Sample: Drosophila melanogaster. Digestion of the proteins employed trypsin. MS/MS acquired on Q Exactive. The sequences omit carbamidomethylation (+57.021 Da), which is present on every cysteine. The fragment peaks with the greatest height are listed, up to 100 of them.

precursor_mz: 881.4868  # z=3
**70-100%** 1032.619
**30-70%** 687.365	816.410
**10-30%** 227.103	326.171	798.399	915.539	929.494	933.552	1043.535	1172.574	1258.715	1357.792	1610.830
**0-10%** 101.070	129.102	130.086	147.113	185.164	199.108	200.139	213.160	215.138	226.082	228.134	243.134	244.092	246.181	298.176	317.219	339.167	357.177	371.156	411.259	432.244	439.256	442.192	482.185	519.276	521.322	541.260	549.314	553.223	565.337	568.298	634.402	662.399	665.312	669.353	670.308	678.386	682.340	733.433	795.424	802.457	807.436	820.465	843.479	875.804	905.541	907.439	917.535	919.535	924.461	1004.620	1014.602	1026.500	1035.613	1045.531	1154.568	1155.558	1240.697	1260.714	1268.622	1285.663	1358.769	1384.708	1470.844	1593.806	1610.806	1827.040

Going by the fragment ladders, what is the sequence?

With m/z 881.4868 and charge 3+, the precursor has a neutral mass of 2641.439 Da.

From the C-terminus, the y series, with water plus one proton (19.018) as its origin:
y1 147.113: +128.095 = K
y2 246.181: +99.068 = V
y3 317.219: +71.038 = A
y4 432.244: +115.025 = D
y5 519.276: +87.032 = S
y7 687.365: +168.089 = a gap that may be A + P (this step gives no order)
y8 816.410: +129.045 = E
y9 929.494: +113.084 = L/I
y10 1043.535: +114.041 = N
y11 1172.574: +129.039 = E
y12 1285.663: +113.089 = L/I
y 1610.830: +325.167 = residues left unassigned
Step from the final y ion to the whole peptide (MH+): 1031.62 = residues left unassigned

b series, N-terminal end first, starting from the mass of a proton (1.007):
b 549.314: +548.307 = residues left unassigned
b 662.399: +113.085 = L/I
b 733.433: +71.034 = A
b 820.465: +87.032 = S
b 933.552: +113.087 = L/I
b 1032.619: +99.067 = V
b 1258.715: +226.096 = a gap that may be E + P (this step gives no order)
b 1357.792: +99.077 = V
b 1827.040: +469.248 = residues left unassigned

Sequence with mass gaps: (548.307 Da)LASLV(226.096 Da)VLENLE(168.089 Da)SDAVK. I and L are not distinguished.

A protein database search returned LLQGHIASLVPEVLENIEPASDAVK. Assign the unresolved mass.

548.307: LLQGH, 548.307 by calculation
226.096: PE, 226.095 by calculation
168.089: PA, 168.090 by calculation
Calculated mass 2641.433 Da; observed 2641.439 Da.

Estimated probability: 0.99
Peak annotations:
immonium Q: 101.070
y(1)-H2O: 129.102
y(1)-NH3: 130.086
y(1): 147.113
internal LV-CO: 185.164
internal PE-CO: 199.108
internal NI-CO: 200.139
internal LV: 213.160
internal LE-CO: 215.138
internal EN-H2O: 226.082
internal PE: 227.103
internal NI: 228.134
internal LE: 243.134
internal EN: 244.092
y(2): 246.181
y(3): 317.219
internal VPE: 326.171
internal LEN-H2O: 339.167
internal LEN: 357.177
internal PASD: 371.156
y(4): 432.244
internal LVPE: 439.256
internal PASDA: 442.192
y(5): 519.276
a(5): 521.322
internal PASDAV: 541.260
b(5): 549.314
b(11)(2+): 565.337
internal PEVLE: 568.298
a(6): 634.402
b(6): 662.399
y(7)-H2O: 669.353
internal PEVLEN: 682.340
y(7): 687.365
b(7): 733.433
y(8)-H2O: 798.399
b(8)-H2O: 802.457
y(8): 816.410
b(8): 820.465
precursor-NH3(3+): 875.804
b(9)-H2O: 915.539
y(9): 929.494
b(9): 933.552
a(10): 1004.620
b(10)-H2O: 1014.602
y(10)-NH3: 1026.500
b(10): 1032.619
y(10): 1043.535
y(11)-H2O: 1154.568
y(11)-NH3: 1155.558
y(11): 1172.574
b(12)-H2O: 1240.697
b(12): 1258.715
y(12)-NH3: 1268.622
y(12): 1285.663
b(13): 1357.792
y(15)-NH3: 1593.806
y(15): 1610.830
b(17): 1827.040